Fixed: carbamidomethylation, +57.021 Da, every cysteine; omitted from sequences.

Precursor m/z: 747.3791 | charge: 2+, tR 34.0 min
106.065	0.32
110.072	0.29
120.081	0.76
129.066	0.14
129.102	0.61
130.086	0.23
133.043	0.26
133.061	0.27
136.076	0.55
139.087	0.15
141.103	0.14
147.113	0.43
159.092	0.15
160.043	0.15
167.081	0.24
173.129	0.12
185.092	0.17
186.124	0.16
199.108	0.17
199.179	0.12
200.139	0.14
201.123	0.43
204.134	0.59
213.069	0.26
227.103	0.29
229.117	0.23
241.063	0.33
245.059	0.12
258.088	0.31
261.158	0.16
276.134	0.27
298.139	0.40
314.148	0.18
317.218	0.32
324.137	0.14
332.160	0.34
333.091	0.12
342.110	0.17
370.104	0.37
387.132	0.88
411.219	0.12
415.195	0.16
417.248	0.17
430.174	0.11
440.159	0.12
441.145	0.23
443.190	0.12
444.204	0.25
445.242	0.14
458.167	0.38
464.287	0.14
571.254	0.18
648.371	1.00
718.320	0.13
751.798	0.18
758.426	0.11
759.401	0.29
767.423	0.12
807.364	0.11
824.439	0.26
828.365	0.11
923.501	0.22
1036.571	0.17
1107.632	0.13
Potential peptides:
1. CPEALFQPSFLGK (0.99)
Mods: only the fixed ones
Molecular formula: C69H104N16O19S
Matched intensity: 61%
Bond coverage: 10 of 12
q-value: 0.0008
From protein: Actin-1 (ACT1, Q8I4X0)
Protein positions: 258-270
Organism: Plasmodium falciparum
Ions assigned:
mz,ion
648.37,y6
387.13,b3
120.08,immonium F
129.10,y1-18
204.13,y2
147.11,y1
298.14,internal-PEA
458.17,b4
332.16,internal-PSF
317.22,y3
258.09,b2
759.40,y7-17
227.10,internal-PE
276.13,internal-FQ
133.04,a1
167.08,internal-PS-18
130.09,y1-17
923.50,y8
314.15,internal-PSF-18
571.25,b5
1036.57,y9
185.09,internal-PS
199.11,internal-PE-28
261.16,internal-LF
186.12,y2-18
464.29,y4
445.24,internal-PSFL
1107.63,y10
718.32,b6
440.16,b4-18
828.37,b7-18
758.43,y7-18
430.17,a4

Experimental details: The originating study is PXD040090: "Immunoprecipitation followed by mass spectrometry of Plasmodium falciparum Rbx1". The material is from Plasmodium falciparum 3D7. Digestion was done with trypsin. Spectra from Q Exactive HF, fragmentation method HCD.